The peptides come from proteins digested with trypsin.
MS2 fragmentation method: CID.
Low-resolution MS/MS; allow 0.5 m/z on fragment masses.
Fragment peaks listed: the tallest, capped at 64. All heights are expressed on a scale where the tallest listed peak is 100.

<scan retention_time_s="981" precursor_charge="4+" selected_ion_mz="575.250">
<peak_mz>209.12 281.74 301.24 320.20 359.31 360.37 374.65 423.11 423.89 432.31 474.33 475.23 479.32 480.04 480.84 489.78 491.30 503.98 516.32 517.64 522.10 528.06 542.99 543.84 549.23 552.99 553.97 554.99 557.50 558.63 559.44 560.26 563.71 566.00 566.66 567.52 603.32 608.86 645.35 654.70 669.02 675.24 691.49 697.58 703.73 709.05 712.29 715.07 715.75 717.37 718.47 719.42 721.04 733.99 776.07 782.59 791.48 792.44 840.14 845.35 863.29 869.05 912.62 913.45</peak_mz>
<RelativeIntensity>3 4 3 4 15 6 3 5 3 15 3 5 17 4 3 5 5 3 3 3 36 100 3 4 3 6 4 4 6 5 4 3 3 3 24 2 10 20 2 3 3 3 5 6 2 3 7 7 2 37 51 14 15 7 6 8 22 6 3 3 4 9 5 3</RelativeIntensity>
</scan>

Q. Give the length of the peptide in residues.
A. Residue count: 19.

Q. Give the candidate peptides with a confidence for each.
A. HAEHSGEDFRYHDPETNEK, 0.99

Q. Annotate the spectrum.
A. 209.12 (b_2); 359.31 (y_6++); 432.31 (b_8++); 475.23 (b_4); 479.32 (y_11+++); 491.30 (y_4); 528.06 (b_13+++); 566.66 (y_9++); 603.32 (y_5-NH3 or b_15+++); 608.86 (y_15+++); 717.37 (y_6); 718.47 (y_11++); 721.04 (y_18+++); 791.48 (b_13++); 845.35 (b_8-H2O); 863.29 (b_8); 869.05 (y_14++)

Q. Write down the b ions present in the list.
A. b2, b4, b8 and b13.